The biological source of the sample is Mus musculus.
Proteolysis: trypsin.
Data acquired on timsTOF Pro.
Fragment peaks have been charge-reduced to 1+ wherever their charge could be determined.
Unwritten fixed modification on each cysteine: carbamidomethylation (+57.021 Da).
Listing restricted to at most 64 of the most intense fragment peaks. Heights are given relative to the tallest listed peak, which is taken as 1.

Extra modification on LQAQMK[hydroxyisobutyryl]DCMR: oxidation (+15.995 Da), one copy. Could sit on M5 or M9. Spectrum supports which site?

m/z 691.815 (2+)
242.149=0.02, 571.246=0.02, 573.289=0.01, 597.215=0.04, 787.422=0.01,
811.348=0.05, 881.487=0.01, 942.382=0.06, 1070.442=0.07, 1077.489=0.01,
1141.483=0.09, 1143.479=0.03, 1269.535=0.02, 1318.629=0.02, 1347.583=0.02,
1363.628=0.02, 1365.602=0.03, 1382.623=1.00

Ion(s) y4 at 597.215 and y5 at 811.348: match for M9, no match for M5. The peptide is LQAQMK[hydroxyisobutyryl]DCM[Oxidation]R; the site is M9.

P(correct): 90%
Fragment ions: 242.149 -> b2; 571.246 -> y8^2; 597.215 -> y4; 811.348 -> y5; 942.382 -> y6; 1070.442 -> y7; 1077.489 -> y8-64; 1141.483 -> y8; 1269.535 -> y9; 1382.623 -> precursor